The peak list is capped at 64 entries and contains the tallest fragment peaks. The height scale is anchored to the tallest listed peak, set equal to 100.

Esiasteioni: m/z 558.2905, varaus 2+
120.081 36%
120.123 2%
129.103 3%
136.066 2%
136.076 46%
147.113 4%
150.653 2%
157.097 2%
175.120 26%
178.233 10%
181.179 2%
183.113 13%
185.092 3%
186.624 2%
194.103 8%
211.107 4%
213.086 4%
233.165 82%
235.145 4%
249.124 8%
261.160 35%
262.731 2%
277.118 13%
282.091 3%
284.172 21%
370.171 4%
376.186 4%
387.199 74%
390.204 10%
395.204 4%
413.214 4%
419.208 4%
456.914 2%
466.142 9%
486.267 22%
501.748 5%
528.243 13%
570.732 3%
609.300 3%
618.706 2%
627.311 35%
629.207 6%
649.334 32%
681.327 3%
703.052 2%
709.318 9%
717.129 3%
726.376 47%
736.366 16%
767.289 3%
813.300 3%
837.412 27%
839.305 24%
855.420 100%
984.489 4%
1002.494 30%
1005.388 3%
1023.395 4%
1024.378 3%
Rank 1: LFEVVDEHK
Confidence: 99%
Chemical formula: C51H78N12O16; Theoretical neutral mass: 1114.5659 Da; Error: +0.5 ppm; Matched intensity: 57%; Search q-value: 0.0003; Order not fixed by the main ion series: none
Fragment assignments:
120.081 36% imm(F)
120.123 2% ?
129.103 3% y1-H2O
136.066 2% ?
136.076 46% ?
147.113 4% y1
150.653 2% ?
157.097 2% ?
175.120 26% ?
178.233 10% ?
181.179 2% ?
183.113 13% ?
185.092 3% ?
186.624 2% ?
194.103 8% ?
211.107 4% ?
213.086 4% ?
233.165 82% a2
235.145 4% ?
249.124 8% FE-CO internal
261.160 35% b2
262.731 2% ?
277.118 13% FE internal
282.091 3% ?
284.172 21% y2
370.171 4% ?
376.186 4% FEV internal
387.199 74% ?
390.204 10% b3
395.204 4% y3-H2O
413.214 4% y3
419.208 4% y7-H2O++
456.914 2% ?
466.142 9% ?
486.267 22% ?
501.748 5% y8++
528.243 13% y4
570.732 3% ?
609.300 3% y5-H2O
618.706 2% ?
627.311 35% y5
629.207 6% ?
649.334 32% ?
681.327 3% ?
703.052 2% ?
709.318 9% ?
717.129 3% ?
726.376 47% y6
736.366 16% ?
767.289 3% ?
813.300 3% ?
837.412 27% y7-H2O
839.305 24% ?
855.420 100% y7
984.489 4% ?
1002.494 30% y8
1005.388 3% ?
1023.395 4% ?
1024.378 3% ?

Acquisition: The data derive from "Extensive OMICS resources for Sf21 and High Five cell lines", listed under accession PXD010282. The study's record names Spodoptera frugiperda and Trichoplusia ni. The sample: strain: High Five; material: cells; extract: tryptic peptides, high pH reversed-phase prefractionated; method: MaxQuant Andromeda peak list, HCD FTMS. Digestion of the proteins employed trypsin. Multiply charged fragments may be listed at their singly charged m/z, since the data were charge-deconvoluted.